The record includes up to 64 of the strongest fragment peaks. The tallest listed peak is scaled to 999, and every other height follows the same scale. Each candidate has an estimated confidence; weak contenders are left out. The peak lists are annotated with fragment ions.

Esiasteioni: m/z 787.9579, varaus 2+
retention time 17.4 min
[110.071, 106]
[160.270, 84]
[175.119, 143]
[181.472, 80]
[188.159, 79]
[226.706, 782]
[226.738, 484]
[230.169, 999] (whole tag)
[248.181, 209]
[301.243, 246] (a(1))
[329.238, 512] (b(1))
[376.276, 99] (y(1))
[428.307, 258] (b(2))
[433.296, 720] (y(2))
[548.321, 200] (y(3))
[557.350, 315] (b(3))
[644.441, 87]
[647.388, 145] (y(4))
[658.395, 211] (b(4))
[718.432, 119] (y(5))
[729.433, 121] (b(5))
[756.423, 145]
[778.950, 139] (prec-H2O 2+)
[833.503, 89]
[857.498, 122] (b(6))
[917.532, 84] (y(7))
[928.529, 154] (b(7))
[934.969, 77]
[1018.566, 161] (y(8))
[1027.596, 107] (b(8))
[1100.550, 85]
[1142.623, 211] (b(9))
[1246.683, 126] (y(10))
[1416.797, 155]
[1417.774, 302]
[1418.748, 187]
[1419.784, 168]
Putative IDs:
* [+229.1629]-VVETAQAVDGK[+229.1629] (99%)
Calculated monoisotopic mass: 1573.9081 Da
Matched intensity: 61%
Cleavages seen: 10 of 10
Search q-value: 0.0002
Neutral mass: 1573.901 Da
Residues the ladder does not order: none

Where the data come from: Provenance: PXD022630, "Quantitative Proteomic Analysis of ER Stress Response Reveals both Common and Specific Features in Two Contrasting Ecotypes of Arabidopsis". Sample organism: Arabidopsis thaliana. Conditions of this sample: material: whole seedlings. Digest: trypsin. Instrument: Q Exactive, HCD.